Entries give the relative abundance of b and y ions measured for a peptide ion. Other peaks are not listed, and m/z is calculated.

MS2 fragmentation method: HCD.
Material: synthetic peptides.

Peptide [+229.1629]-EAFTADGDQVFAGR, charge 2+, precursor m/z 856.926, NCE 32
mz=175.119 I=25 label=y1; mz=232.140 I=9 label=y2; mz=303.178 I=11 label=y3; mz=359.213 I=76 label=b1;
mz=430.250 I=54 label=b2; mz=450.246 I=15 label=y4; mz=518.246 I=3 label=y10(2+); mz=549.314 I=20 label=y5;
mz=577.318 I=42 label=b3; mz=677.373 I=100 label=y6; mz=678.366 I=44 label=b4; mz=749.403 I=19 label=b5;
mz=849.421 I=92 label=y8; mz=864.430 I=56 label=b6; mz=921.452 I=6 label=b7; mz=964.448 I=11 label=y9;
mz=1035.485 I=15 label=y10; mz=1036.479 I=42 label=b8; mz=1136.533 I=20 label=y11; mz=1164.537 I=17 label=b9;
mz=1263.605 I=9 label=b10; mz=1283.601 I=15 label=y12; mz=1354.639 I=22 label=y13; mz=1410.674 I=3 label=b11;
mz=1481.711 I=2 label=b12; mz=1538.732 I=5 label=b13

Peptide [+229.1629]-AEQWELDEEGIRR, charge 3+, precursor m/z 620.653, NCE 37
mz=166.114 I=2 label=y2(2+); mz=175.119 I=74 label=y1; mz=222.656 I=1 label=y3(2+); mz=251.166 I=39 label=y4(2+);
mz=301.207 I=15 label=b1; mz=315.688 I=30 label=y5(2+); mz=331.220 I=2 label=y2; mz=380.209 I=76 label=y6(2+);
mz=430.250 I=41 label=b2; mz=437.723 I=9 label=y7(2+); mz=494.265 I=21 label=y8(2+); mz=501.326 I=17 label=y4;
mz=558.308 I=100 label=b3; mz=558.786 I=4 label=y9(2+); mz=630.368 I=6 label=y5; mz=651.826 I=5 label=y10(2+);
mz=715.855 I=5 label=y11(2+); mz=744.388 I=46 label=b4; mz=759.411 I=13 label=y6; mz=780.376 I=7 label=y12(2+);
mz=843.420 I=13 label=b12(2+); mz=873.430 I=39 label=b5; mz=874.438 I=20 label=y7; mz=986.514 I=5 label=b6;
mz=987.522 I=6 label=y8; mz=1101.541 I=20 label=b7; mz=1116.564 I=2 label=y9; mz=1230.584 I=3 label=b8;
mz=1359.627 I=2 label=b9; mz=1416.648 I=1 label=b10

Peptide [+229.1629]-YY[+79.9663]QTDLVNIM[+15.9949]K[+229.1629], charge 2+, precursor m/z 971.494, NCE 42
mz=376.276 I=73 label=y1; mz=393.234 I=82 label=b1; mz=523.311 I=7 label=y2; mz=636.263 I=37 label=b2;
mz=636.395 I=3 label=y3; mz=750.438 I=3 label=y4; mz=764.322 I=24 label=b3; mz=865.369 I=8 label=b4;
mz=980.396 I=100 label=b5; mz=1093.480 I=23 label=b6; mz=1192.549 I=14 label=b7; mz=1306.592 I=11 label=b8;
mz=1419.676 I=2 label=b9

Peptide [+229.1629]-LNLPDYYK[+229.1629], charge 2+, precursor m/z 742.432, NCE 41
mz=343.254 I=44 label=b1; mz=376.276 I=36 label=y1; mz=457.297 I=100 label=b2; mz=539.339 I=19 label=y2;
mz=570.381 I=21 label=b3; mz=702.402 I=32 label=y3; mz=782.461 I=20 label=b5; mz=817.429 I=6 label=y4;
mz=914.482 I=30 label=y5; mz=945.524 I=3 label=b6; mz=1027.566 I=3 label=y6; mz=1108.588 I=1 label=b7;
mz=1141.609 I=3 label=y7

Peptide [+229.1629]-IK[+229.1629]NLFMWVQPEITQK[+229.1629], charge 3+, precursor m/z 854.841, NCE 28
mz=343.254 I=1 label=b1; mz=376.276 I=9 label=y1; mz=407.781 I=1 label=b3(2+); mz=464.323 I=4 label=b4(2+);
mz=472.784 I=43 label=y6(2+); mz=504.334 I=8 label=y2; mz=536.814 I=7 label=y7(2+); mz=537.857 I=12 label=b5(2+);
mz=603.378 I=32 label=b6(2+); mz=605.382 I=18 label=y3; mz=679.388 I=1 label=y9(2+); mz=696.417 I=44 label=b7(2+);
mz=718.466 I=7 label=y4; mz=745.952 I=63 label=b8(2+); mz=809.981 I=100 label=b9(2+); mz=847.509 I=3 label=y5;
mz=923.029 I=4 label=b11(2+); mz=944.561 I=49 label=y6; mz=979.571 I=3 label=b12(2+); mz=1072.620 I=9 label=y7;
mz=1074.708 I=1 label=b5; mz=1171.688 I=4 label=y8; mz=1205.748 I=2 label=b6; mz=1391.827 I=1 label=b7;
mz=1490.896 I=2 label=b8; mz=1618.954 I=1 label=b9

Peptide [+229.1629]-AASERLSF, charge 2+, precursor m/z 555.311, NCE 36
mz=166.086 I=37 label=y1; mz=253.118 I=46 label=y2; mz=301.207 I=29 label=b1; mz=372.244 I=33 label=b2;
mz=372.714 I=100 label=b5(2+); mz=429.256 I=17 label=b6(2+); mz=459.276 I=52 label=b3; mz=472.772 I=56 label=b7(2+);
mz=522.303 I=40 label=y4; mz=588.319 I=69 label=b4; mz=738.378 I=19 label=y6; mz=809.415 I=62 label=y7

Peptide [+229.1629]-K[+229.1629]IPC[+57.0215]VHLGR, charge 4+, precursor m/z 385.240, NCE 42
mz=175.119 I=35 label=y1; mz=232.140 I=26 label=y2; mz=241.645 I=12 label=y4(2+); mz=294.218 I=80 label=b1(2+);
mz=345.224 I=52 label=y3; mz=350.760 I=100 label=b2(2+); mz=399.286 I=4 label=b3(2+); mz=419.721 I=2 label=y7(2+);
mz=479.301 I=18 label=b4(2+); mz=482.283 I=24 label=y4; mz=581.352 I=7 label=y5; mz=587.428 I=9 label=b1;
mz=700.512 I=2 label=b2; mz=741.382 I=4 label=y6; mz=838.435 I=4 label=y7

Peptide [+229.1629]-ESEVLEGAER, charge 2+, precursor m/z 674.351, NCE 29
mz=175.119 I=1 label=y1; mz=359.213 I=1 label=b1; mz=432.220 I=1 label=y4; mz=446.245 I=1 label=b2;
mz=561.263 I=1 label=y5; mz=575.287 I=1 label=b3; mz=674.347 I=100 label=y6; mz=773.415 I=1 label=y7;
mz=787.440 I=1 label=b5; mz=916.482 I=1 label=b6; mz=973.504 I=1 label=b7; mz=989.490 I=1 label=y9;
mz=1044.541 I=1 label=b8; mz=1173.584 I=1 label=b9

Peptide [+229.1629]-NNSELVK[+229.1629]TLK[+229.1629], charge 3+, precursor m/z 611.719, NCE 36
mz=344.213 I=39 label=b1; mz=376.276 I=91 label=y1; mz=458.256 I=35 label=b2; mz=474.336 I=53 label=y4(2+);
mz=489.360 I=45 label=y2; mz=523.871 I=44 label=y5(2+); mz=545.288 I=22 label=b3; mz=580.413 I=78 label=y6(2+);
mz=590.407 I=99 label=y3; mz=622.374 I=89 label=b7(2+); mz=644.934 I=33 label=y7(2+); mz=672.898 I=45 label=b8(2+);
mz=674.331 I=100 label=b4; mz=688.450 I=52 label=y8(2+); mz=729.440 I=49 label=b9(2+); mz=745.471 I=74 label=y9(2+);
mz=787.415 I=80 label=b5; mz=886.483 I=60 label=b6; mz=947.665 I=59 label=y4; mz=1046.734 I=17 label=y5;
mz=1159.818 I=20 label=y6

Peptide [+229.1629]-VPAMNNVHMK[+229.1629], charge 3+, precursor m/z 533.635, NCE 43
mz=322.691 I=29 label=y3(2+); mz=329.239 I=81 label=b1; mz=372.225 I=1 label=y4(2+); mz=376.276 I=71 label=y1;
mz=426.291 I=7 label=b2; mz=497.328 I=66 label=b3; mz=507.316 I=100 label=y2; mz=628.369 I=34 label=b4;
mz=635.833 I=2 label=y9(2+); mz=644.375 I=44 label=y3; mz=742.412 I=30 label=b5; mz=856.455 I=24 label=b6;
mz=955.523 I=4 label=b7; mz=971.529 I=1 label=y6

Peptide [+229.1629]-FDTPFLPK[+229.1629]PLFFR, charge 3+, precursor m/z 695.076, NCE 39
mz=175.119 I=51 label=y1; mz=322.187 I=8 label=y2; mz=377.239 I=22 label=b1; mz=469.256 I=6 label=y3;
mz=492.266 I=100 label=b2; mz=567.355 I=57 label=y7(2+); mz=582.340 I=2 label=y4; mz=593.313 I=77 label=b3;
mz=623.897 I=15 label=y8(2+); mz=679.393 I=36 label=y5; mz=690.366 I=3 label=b4; mz=697.432 I=3 label=y9(2+);
mz=702.918 I=27 label=b8(2+); mz=745.958 I=22 label=y10(2+); mz=796.482 I=17 label=y11(2+); mz=807.987 I=6 label=b10(2+);
mz=837.434 I=40 label=b5; mz=853.995 I=6 label=y12(2+); mz=881.521 I=3 label=b11(2+); mz=950.518 I=17 label=b6;
mz=955.055 I=6 label=b12(2+); mz=1036.651 I=4 label=y6; mz=1133.703 I=45 label=y7; mz=1246.787 I=6 label=y8;
mz=1393.856 I=4 label=y9; mz=1490.909 I=6 label=y10

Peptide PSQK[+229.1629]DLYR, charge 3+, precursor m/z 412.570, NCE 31
mz=175.119 I=14 label=y1; mz=185.092 I=5 label=b2; mz=335.708 I=2 label=b4(2+); mz=338.182 I=4 label=y2;
mz=393.221 I=3 label=b5(2+); mz=451.266 I=15 label=y3; mz=462.279 I=13 label=y5(2+); mz=526.309 I=26 label=y6(2+);
mz=566.293 I=9 label=y4; mz=569.825 I=100 label=y7(2+)

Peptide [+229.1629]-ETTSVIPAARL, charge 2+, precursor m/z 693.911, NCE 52
mz=132.102 I=5 label=y1; mz=264.169 I=2 label=y5(2+); mz=288.203 I=9 label=y2; mz=359.213 I=48 label=b1;
mz=370.245 I=2 label=y7(2+); mz=430.277 I=2 label=y4; mz=460.260 I=34 label=b2; mz=527.330 I=25 label=y5;
mz=561.308 I=45 label=b3; mz=640.414 I=3 label=y6; mz=648.340 I=100 label=b4; mz=739.482 I=1 label=y7;
mz=747.409 I=29 label=b5; mz=826.515 I=2 label=y8; mz=860.493 I=6 label=b6; mz=927.562 I=2 label=y9